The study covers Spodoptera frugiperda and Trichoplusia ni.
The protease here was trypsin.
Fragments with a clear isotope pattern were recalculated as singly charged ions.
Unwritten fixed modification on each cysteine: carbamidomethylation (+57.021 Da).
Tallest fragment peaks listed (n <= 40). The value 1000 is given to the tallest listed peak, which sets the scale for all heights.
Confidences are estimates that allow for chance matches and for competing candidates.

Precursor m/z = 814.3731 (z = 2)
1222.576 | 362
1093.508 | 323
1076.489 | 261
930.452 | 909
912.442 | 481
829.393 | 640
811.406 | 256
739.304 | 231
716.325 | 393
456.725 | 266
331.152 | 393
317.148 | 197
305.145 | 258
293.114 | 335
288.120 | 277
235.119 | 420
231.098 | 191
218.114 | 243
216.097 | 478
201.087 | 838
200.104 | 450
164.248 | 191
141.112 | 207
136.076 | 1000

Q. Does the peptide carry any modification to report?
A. No.

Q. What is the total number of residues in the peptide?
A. Its length is 14 residues.

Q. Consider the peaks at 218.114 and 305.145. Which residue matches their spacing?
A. The step is 87.031; serine (S) has residue mass 87.032 and matches it.

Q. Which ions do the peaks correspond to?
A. {"136.076": "imm Y", "200.104": "y2-H2O", "201.087": "y2-NH3", "216.097": "SQ internal", "218.114": "y2", "231.098": "ET internal", "235.119": "b2", "288.120": "y3-NH3", "293.114": "YE internal", "305.145": "y3", "317.148": "TSQ internal", "331.152": "b3-H2O", "456.725": "b8-H2O++", "716.325": "b6", "829.393": "b7", "912.442": "y8", "930.452": "b8", "1076.489": "b9-NH3", "1093.508": "b9", "1222.576": "b10"}

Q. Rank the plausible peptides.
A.
1. HPNYGFITYETSQA [99%]